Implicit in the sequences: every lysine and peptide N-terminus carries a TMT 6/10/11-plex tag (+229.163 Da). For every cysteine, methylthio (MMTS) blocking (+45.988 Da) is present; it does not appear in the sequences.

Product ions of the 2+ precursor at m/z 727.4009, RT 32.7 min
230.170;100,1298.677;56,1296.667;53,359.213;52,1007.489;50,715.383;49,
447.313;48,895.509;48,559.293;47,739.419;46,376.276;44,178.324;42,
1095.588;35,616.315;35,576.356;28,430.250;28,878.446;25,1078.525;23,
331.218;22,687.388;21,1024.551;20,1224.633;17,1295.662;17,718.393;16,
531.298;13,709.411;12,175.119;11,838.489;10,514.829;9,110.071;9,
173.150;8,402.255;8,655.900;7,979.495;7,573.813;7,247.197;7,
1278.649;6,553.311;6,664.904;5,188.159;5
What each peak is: 230.170 whole tag; 331.218 a1; 359.213 b1; 376.276 y1; 402.255 a2; 430.250 b2; 447.313 y2; 531.298 a3; 559.293 b3; 576.356 y3; 616.315 b4; 687.388 a5; 715.383 b5; 718.393 precursor-H2O 2+; 739.419 y4; 838.489 y5; 878.446 b6; 895.509 y6; 979.495 a7; 1007.489 b7; 1024.551 y7; 1078.525 b8; 1095.588 y8
Proposed sequence: EAEGVYEAK - confident, 99%
PTMs: only the fixed ones
Calculated mass: 1452.7866 Da
Precursor error: +0.4 ppm
Intensity explained: 74%
Bonds covered: 8 of 8
From protein: Titin (Ttn, A2ASS6)
Neutral mass: 1452.787 Da
Order taken from the database: none

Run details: The origin of the sample is Mus musculus. Experimental condition: strain: C57BL/6J; material: quadriceps muscle; extract: TiO2 phosphopeptide enrichment (acetyl-lysine flow-through); sex: male; mixed groups: young, aged, aged + Corylin, pooled reference. Digestion was done with trypsin. Source instrument: Orbitrap Fusion Lumos.